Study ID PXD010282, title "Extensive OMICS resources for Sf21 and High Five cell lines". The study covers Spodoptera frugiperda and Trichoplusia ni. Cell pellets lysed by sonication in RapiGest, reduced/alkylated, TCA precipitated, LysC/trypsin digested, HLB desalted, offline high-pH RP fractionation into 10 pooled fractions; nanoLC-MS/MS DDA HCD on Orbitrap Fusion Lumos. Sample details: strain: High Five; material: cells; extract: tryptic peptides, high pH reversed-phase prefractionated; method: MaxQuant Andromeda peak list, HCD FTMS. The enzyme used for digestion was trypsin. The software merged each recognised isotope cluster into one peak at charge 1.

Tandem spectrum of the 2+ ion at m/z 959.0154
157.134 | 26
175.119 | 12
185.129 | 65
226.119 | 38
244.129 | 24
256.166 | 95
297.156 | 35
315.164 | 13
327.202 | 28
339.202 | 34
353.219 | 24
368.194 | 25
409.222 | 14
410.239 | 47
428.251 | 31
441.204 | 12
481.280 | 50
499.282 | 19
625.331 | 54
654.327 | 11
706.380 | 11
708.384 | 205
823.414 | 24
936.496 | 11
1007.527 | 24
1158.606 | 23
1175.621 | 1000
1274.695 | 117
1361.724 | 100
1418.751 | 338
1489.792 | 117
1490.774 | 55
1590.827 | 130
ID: ALAATAGSVPAALDWIFSR [99%]
Chemical formula: C88H137N23O25
Calculated monoisotopic mass: 1916.0156 Da
Error: +0.3 ppm
Matched intensity: 95%
Bond coverage: 14 of 18
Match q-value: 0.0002
Measured neutral mass: 1916.016 Da
Order not fixed by the main ion series: A1-L2, P10-A11, W15-I16, F17-S18
Peak assignments:
157.134 | 26 [a2]
175.119 | 12 [y1]
185.129 | 65 [b2]
226.119 | 38 [int AAT-H2O]
244.129 | 24 [int AAT]
256.166 | 95 [b3]
297.156 | 35 [unassigned]
315.164 | 13 [int AATA]
327.202 | 28 [b4]
339.202 | 34 [int VPAA]
353.219 | 24 [int PAAL]
368.194 | 25 [unassigned]
409.222 | 14 [y3]
410.239 | 47 [b5-H2O]
428.251 | 31 [b5]
441.204 | 12 [unassigned]
481.280 | 50 [b6-H2O]
499.282 | 19 [b6]
625.331 | 54 [b8-H2O]
654.327 | 11 [int PAALDW]
706.380 | 11 [unassigned]
708.384 | 205 [y5]
823.414 | 24 [y6]
936.496 | 11 [y7]
1007.527 | 24 [y8]
1158.606 | 23 [y10-NH3]
1175.621 | 1000 [y10]
1274.695 | 117 [y11]
1361.724 | 100 [y12]
1418.751 | 338 [y13]
1489.792 | 117 [y14]
1490.774 | 55 [unassigned]
1590.827 | 130 [y15]